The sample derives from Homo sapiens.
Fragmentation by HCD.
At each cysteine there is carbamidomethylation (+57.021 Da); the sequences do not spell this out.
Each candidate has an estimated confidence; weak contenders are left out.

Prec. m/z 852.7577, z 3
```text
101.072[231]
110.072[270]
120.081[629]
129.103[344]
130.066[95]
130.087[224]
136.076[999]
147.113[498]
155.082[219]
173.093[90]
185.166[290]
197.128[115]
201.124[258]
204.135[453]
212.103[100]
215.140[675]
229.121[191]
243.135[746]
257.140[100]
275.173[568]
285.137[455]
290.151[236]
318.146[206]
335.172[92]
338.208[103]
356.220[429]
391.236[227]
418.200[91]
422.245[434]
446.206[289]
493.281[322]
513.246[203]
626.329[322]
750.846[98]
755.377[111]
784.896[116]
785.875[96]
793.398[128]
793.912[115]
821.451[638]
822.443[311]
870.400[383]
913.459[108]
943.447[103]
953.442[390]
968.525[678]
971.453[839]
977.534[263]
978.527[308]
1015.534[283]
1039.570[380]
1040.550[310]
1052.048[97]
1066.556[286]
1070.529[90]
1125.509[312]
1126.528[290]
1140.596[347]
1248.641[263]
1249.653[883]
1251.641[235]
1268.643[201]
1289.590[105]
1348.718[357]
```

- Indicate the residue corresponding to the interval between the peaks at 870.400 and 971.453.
  The two peaks differ by 101.053; this matches threonine (T), residue mass 101.048.

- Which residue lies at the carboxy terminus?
  K, that is, lysine.

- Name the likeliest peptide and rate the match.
  1) HFIDIEDTPGYQTAFSQLAFAGK, probability 99%

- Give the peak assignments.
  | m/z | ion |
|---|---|
| 147.11 | y1 |
| 204.14 | y2 |
| 275.17 | y3 |
| 422.25 | y4 |
| 493.28 | y5 |
| 821.45 | y8 |
| 968.53 | y9 |
| 1039.57 | y10 |
| 1140.60 | y11 |
| 1268.64 | y12 |
| 793.40 | y15²⁺ |
| 285.14 | b2 |
| 513.25 | b4 |
| 626.33 | b5 |
| 755.38 | b6 |
| 870.40 | b7 |
| 971.45 | b8 |
| 1125.51 | b10 |
| 129.10 | y1-H2O |
| 130.09 | y1-NH3 |
| 1251.64 | y12-NH3 |
| 784.90 | y15-NH3²⁺ |
| 953.44 | b8-H2O |
| 750.85 | b13-NH3²⁺ |
| 785.88 | b14-H2O²⁺ |
| 257.14 | a2 |
| 155.08 | internal PG |
| 173.09 | internal TA |
| 201.12 | internal ID-CO |
| 215.14 | internal IE-CO |
| 229.12 | internal ID |
| 243.14 | internal IE |
| 290.15 | internal AFA |
| 318.15 | internal PGY |
| 446.21 | internal PGYQ |
| 101.07 | imm. Q |
| 110.07 | imm. H |
| 120.08 | imm. F |
| 136.08 | imm. Y |

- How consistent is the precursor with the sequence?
  The m/z should be 852.7517 in theory, so the error is +7.0 ppm.

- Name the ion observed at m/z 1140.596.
  Ion: y11. m/z: 1140.596. Corresponds to the last 11 residues (TAFSQLAFAGK), charge 1+.

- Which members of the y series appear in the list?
  y1, y2, y3, y4, y5, y8, y9, y10, y11, y12 and y15.